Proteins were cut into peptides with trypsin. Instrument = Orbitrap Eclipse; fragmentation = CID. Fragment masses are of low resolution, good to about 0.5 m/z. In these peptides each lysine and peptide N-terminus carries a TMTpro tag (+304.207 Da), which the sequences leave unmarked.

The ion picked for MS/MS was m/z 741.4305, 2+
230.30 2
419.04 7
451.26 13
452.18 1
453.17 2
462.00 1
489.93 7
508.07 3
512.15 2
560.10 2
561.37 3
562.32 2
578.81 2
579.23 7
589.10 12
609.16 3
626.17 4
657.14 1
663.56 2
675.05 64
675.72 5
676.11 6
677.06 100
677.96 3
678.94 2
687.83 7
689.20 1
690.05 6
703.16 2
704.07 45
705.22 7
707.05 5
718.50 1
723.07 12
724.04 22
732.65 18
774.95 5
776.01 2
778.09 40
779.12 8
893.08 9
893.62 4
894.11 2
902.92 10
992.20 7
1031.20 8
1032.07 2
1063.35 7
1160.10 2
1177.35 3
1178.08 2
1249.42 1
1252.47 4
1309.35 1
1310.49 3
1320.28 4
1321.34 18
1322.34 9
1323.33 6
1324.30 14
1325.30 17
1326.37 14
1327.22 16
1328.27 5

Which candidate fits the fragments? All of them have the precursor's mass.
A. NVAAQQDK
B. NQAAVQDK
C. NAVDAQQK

C

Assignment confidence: 99%
Peak annotations: 704.07 -> b4, 778.09 -> y4, 451.26 -> y1, 589.10 -> b3, 893.08 -> y5, 1031.20 -> b7, 779.12 -> y4 isotope, 579.23 -> y2, 705.22 -> b4 isotope, 489.93 -> b2, 419.04 -> b1, 992.20 -> y6, 1063.35 -> y7, 690.05 -> y3-NH3, 707.05 -> y3, 774.95 -> b5, 776.01 -> b5 isotope, 1032.07 -> b7 isotope, 452.18 -> y1 isotope